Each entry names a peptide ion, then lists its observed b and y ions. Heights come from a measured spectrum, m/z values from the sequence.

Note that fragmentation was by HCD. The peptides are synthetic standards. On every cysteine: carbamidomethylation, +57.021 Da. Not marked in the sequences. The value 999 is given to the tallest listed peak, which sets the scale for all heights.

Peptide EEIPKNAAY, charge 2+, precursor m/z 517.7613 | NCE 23
182.081	470	y1
253.118	80	y2
259.092	380	b2
332.177	220	y6++
372.177	120	b3
388.719	50	y7++
391.706	20	b7++
427.224	40	b8++
566.293	40	y5
663.346	999	y6
776.430	150	y7
782.404	50	b7
853.441	160	b8

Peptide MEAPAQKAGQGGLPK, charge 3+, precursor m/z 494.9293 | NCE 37
147.113	180	y1
244.166	999	y2
261.090	679	b2
332.127	150	b3
357.250	40	y3
414.271	10	y4
428.256	80	y9++
471.293	100	y5
492.285	20	y10++
527.804	120	y11++
576.330	450	y12++
599.351	20	y6
611.849	130	y13++
656.373	260	y7
676.370	20	y14++
727.410	440	y8
855.505	270	y9
983.563	90	y10
1054.600	110	y11
1151.653	40	y12

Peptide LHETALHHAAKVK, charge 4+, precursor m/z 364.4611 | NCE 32
147.113	410	y1
246.181	280	y2
251.150	999	b2
264.161	40	y7+++
327.208	290	y6++
374.276	130	y3
380.193	230	b3
395.738	360	y7++
445.313	130	y4
452.280	100	y8++
481.241	160	b4
516.350	340	y5
538.322	40	y10++
552.278	350	b5
653.409	420	y6
665.362	40	b6
802.421	40	b7

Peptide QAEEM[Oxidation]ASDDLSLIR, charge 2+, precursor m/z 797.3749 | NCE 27
175.119	350	y1
200.103	320	b2
288.203	230	y2
329.146	240	b3
401.287	190	y3
458.188	100	b4
488.319	410	y4
568.784	120	y10++
601.403	310	y5
605.224	60	b5
633.306	90	y11++
676.261	60	b6
697.827	40	y12++
716.430	280	y6
733.346	40	y13++
763.293	20	b7
831.457	390	y7
918.489	999	y8
989.526	879	y9
993.347	20	b9
1106.431	20	b10
1136.562	320	y10
1265.604	230	y11
1394.647	230	y12
1465.684	40	y13

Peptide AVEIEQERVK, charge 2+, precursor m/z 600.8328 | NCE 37
147.113	90	y1
171.113	999	b2
246.181	40	y2
300.155	450	b3
330.195	20	y5++
394.717	50	y6++
402.282	190	y3
413.239	30	b4
451.259	100	y7++
515.780	100	y8++
531.325	170	y4
565.314	40	y9++
659.383	450	y5
788.426	799	y6
901.510	519	y7
955.484	40	b8
1030.553	619	y8
1129.621	10	y9

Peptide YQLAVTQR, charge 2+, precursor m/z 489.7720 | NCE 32
175.119	70	y1
292.129	430	b2
303.178	20	y2
404.225	140	y3
405.213	70	b3
476.250	10	b4
503.294	170	y4
574.331	450	y5
687.415	999	y6
815.473	60	y7

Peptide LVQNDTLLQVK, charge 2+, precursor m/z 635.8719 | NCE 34
147.113	390	y1
213.160	470	b2
246.181	430	y2
341.218	220	b3
374.240	470	y3
487.324	969	y4
600.408	450	y5
701.456	500	y6
784.420	100	b7
816.483	569	y7
930.525	999	y8
1058.584	779	y9
1157.652	110	y10